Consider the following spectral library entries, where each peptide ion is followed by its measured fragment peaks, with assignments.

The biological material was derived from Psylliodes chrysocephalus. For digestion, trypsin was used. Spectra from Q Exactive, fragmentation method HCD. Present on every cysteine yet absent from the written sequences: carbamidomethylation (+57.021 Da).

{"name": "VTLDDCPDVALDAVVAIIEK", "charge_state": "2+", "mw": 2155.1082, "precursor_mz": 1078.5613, "m_z": [161.417, 169.098, 173.128, 183.113, 187.144, 201.123, 204.087, 213.087, 215.139, 229.118, 241.064, 258.145, 276.065, 276.156, 296.196, 312.155, 330.167, 344.146, 361.173, 370.107, 373.123, 375.133, 383.191, 389.239, 391.092, 411.222, 413.157, 427.181, 429.235, 441.144, 443.143, 444.199, 445.192, 456.243, 470.261, 472.185, 476.180, 496.201, 496.278, 502.325, 504.175, 526.248, 543.289, 544.263, 554.226, 561.286, 569.331, 573.199, 573.360, 587.212, 591.210, 595.266, 605.225, 611.300, 613.281, 640.367, 658.279, 672.429, 676.294, 682.337, 686.280, 693.314, 702.244, 704.289, 726.923, 727.414, 742.847, 753.453, 771.495, 781.410, 806.936, 815.323, 842.534, 880.481, 898.358, 904.442, 916.370, 951.520, 957.566, 978.497, 987.427, 997.429, 1015.434, 1042.554, 1064.602, 1070.647, 1086.480, 1141.682, 1177.679, 1201.551, 1240.755, 1241.743, 1256.691, 1355.775, 1356.759, 1452.831, 1612.859, 1727.885, 1842.922, 1843.903], "rel_int": [3, 4, 8, 8, 4, 20, 4, 3, 8, 4, 4, 7, 6, 11, 14, 7, 9, 12, 7, 14, 4, 4, 4, 28, 11, 3, 4, 4, 15, 27, 3, 4, 10, 5, 5, 5, 5, 4, 4, 15, 8, 8, 6, 16, 9, 11, 9, 7, 26, 11, 4, 6, 7, 6, 4, 8, 3, 22, 6, 4, 15, 5, 3, 14, 9, 4, 4, 7, 8, 9, 9, 3, 12, 8, 3, 4, 7, 11, 20, 4, 4, 5, 5, 10, 8, 29, 4, 59, 4, 6, 11, 4, 3, 8, 3, 100, 12, 10, 9, 4], "assignment": ["", "", "a2", "b2-H2O", "int(TL-CO)", "b2", "", "int(PD)", "int(TL)", "int(LD)", "", "y2-H2O", "int(DC)", "y2", "b3-H2O", "int(PDV)", "int(TLD)", "int(LDD)", "", "", "", "", "int(PDVA)", "y3", "int(DDC)", "b4-H2O", "", "", "b4", "", "", "", "int(TLDD)", "", "", "int(CPDV)", "", "", "int(PDVAL)", "y4", "int(LDDC)", "b5-H2O", "", "b5", "", "", "", "", "y5", "", "", "", "", "int(PDVALD)", "", "", "", "y6", "a6", "", "b6-H2O", "", "", "b6", "y14(2+)", "", "", "", "y7", "", "y15(2+)", "", "y8", "", "b8-H2O", "", "b8", "", "y9", "y18(2+)", "", "b9-H2O", "b9", "", "", "y10", "b10", "y11", "", "", "y12", "", "", "y13", "", "y14", "y15", "y16", "y17", ""]}
Reliability: 0.99

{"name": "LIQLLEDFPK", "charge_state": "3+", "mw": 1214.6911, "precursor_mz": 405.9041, "m_z": [84.045, 84.081, 86.097, 101.071, 102.055, 120.081, 128.506, 129.102, 130.050, 130.065, 130.086, 136.076, 143.118, 147.113, 159.091, 175.119, 177.102, 180.066, 180.102, 187.144, 197.128, 199.180, 201.124, 214.155, 215.139, 220.664, 222.799, 226.154, 227.066, 227.175, 229.118, 233.165, 235.107, 240.918, 242.150, 244.165, 245.077, 248.724, 263.136, 299.727, 305.125, 322.186, 334.707, 340.260, 343.197, 348.708, 349.209, 351.203, 355.234, 383.227, 391.234, 435.270, 440.323, 468.318, 506.262, 571.349, 582.338, 599.353, 617.290, 635.303, 748.378], "rel_int": [15, 10, 100, 18, 15, 39, 1, 13, 2, 5, 9, 3, 2, 19, 5, 6, 2, 1, 2, 7, 3, 18, 15, 8, 5, 3, 2, 12, 1, 23, 2, 2, 3, 1, 16, 67, 2, 2, 1, 2, 2, 3, 8, 2, 3, 2, 2, 3, 90, 3, 22, 7, 3, 17, 16, 2, 10, 17, 19, 35, 2], "assignment": ["E-H2O immonium", "K-NH3 immonium", "L/I immonium", "Q immonium", "E immonium", "F immonium", "", "y1-H2O", "", "", "y1-NH3", "", "", "y1", "", "", "", "", "", "", "", "a2", "", "int(IQ-CO)", "", "", "", "y2-H2O", "int(ED-H2O)", "b2", "", "", "", "", "int(IQ)", "y2", "int(ED)", "", "", "", "", "", "", "", "", "", "", "", "b3", "", "y3", "", "a4", "b4", "y4", "", "", "", "y5-H2O", "y5", ""]}
Reliability: 0.99